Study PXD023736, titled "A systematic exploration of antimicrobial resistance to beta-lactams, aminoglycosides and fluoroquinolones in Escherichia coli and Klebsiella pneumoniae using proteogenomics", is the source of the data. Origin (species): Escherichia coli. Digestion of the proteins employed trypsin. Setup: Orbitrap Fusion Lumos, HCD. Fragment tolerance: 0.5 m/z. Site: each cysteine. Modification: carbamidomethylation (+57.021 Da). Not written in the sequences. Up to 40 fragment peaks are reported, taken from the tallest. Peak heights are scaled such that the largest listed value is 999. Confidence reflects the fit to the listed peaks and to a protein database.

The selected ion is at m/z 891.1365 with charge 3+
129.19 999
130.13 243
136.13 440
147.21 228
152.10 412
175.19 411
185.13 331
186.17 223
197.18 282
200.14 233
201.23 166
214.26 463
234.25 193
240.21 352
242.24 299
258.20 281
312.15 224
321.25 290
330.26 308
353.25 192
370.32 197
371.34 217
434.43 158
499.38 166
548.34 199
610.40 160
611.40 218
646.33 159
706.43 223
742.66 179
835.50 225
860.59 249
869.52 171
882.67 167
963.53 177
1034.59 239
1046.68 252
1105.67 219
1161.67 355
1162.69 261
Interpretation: QLEKELQQLKEQAAAQESANLSSK 99%
Modified residues: none
Elemental formula: C112H191N33O42
Share of listed intensity explained: 47%
Bond coverage: 13 of 23
Species: Escherichia coli
Peak labels: 129.19 [y1-H2O], 214.26 [a2], 242.24 [b2], 321.25 [y3], 1034.59 [y10], 147.21 [y1], 835.50 [y8], 706.43 [y7], 1105.67 [y11], 611.40 [b5-NH3], 371.34 [b3 or b6^2], 548.34 [y5], 234.25 [y2], 353.25 [b3-H2O], 963.53 [y9], 869.52 [b7], 499.38 [b4], 610.40 [b5-H2O], 434.43 [y4]